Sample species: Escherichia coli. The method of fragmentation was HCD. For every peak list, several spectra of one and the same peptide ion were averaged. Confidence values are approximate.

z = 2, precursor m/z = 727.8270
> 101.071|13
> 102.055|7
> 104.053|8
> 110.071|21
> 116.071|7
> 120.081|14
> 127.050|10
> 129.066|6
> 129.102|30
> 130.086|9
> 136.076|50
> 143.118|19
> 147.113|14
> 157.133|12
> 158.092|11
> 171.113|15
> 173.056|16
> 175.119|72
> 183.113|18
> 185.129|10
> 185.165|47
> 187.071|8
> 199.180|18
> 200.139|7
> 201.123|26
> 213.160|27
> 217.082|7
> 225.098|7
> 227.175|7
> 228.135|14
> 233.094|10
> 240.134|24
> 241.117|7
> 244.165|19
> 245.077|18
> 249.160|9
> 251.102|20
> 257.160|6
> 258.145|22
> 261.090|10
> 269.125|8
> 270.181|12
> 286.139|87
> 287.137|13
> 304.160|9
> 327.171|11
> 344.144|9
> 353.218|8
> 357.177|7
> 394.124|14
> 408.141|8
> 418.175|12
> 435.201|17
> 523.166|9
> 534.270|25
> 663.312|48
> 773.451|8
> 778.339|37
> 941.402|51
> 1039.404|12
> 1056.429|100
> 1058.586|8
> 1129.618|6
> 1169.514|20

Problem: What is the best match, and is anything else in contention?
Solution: GDLLN[+0.9840]YDEVMER (0.99)

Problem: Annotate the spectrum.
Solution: 1056.43 y8; 286.14 b3; 175.12 y1; 941.40 y7; 136.08 immonium Y; 663.31 y5; 778.34 y6; 534.27 y4; 258.15 a3; 1169.51 y9; 245.08 DE internal; 199.18 LL-CO internal; 435.20 y3; 173.06 b2; 394.12 N[+0.9840]YD internal; 287.14 y2-NH3; 418.18 y3-NH3; 1039.40 y8-NH3; 158.09 y1-NH3; 233.09 ME-CO internal; 261.09 ME internal; 304.16 y2; 523.17 N[+0.9840]YDE internal; 344.14 DEV internal; 408.14 YDE internal; 104.05 immonium M; 102.06 immonium E; 227.18 LL internal; 217.08 DE-CO internal

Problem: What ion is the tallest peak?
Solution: For m/z 1056.429, the assignment is y8: the last 8 residues (NYDEVMER), charge 1+.